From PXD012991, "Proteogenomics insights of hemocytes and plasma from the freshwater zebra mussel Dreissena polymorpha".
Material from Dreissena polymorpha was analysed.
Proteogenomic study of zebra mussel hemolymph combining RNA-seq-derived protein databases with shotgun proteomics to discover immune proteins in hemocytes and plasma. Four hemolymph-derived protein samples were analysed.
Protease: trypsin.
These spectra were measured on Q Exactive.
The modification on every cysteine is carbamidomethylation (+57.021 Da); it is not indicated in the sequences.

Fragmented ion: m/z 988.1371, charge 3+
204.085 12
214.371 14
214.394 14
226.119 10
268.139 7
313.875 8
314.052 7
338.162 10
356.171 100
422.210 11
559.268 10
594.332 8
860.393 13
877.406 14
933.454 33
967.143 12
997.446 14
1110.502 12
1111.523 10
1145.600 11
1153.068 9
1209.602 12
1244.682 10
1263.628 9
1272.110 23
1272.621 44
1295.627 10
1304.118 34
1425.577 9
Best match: FAHPQGGSPCAGEETKVVLHSDVHAGM(+15.99)K
Chance of being right: 0.90
Mods: oxidation on M27; Chemical formula: C126H196N38O41S2; Precursor mass error: +1.1 ppm; Explained intensity: 77%; Bond coverage: 7 of 27; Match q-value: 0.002; Protein: Uncharacterized protein (DPMN_089093, A0A9D4KVR5); Organism: Dreissena polymorpha; Order not fixed by the main ion series: F1-H3, P4-E14, T15-V17, V18-L19, S21-V23, A25-K28
Ion assignments: 356.171: b3+ | 1272.621: y25-CH4SO++ 13C | 1304.118: y25++ | 933.454: y9-CH4SO+ | 1272.110: y25-CH4SO++ | 997.446: y9+ | 877.406: b17++ | 860.393: y8+ | 1209.602: y11+ | 1145.600: y11-CH4SO+ | 422.210: y4+ | 1244.682: y12-CH4SO+ | 338.162: b3-H2O+ | 1295.627: y25-NH3++ | 559.268: y5+ | 226.119: int PQ | 1425.577: b14+ | 594.332: y6-CH4SO+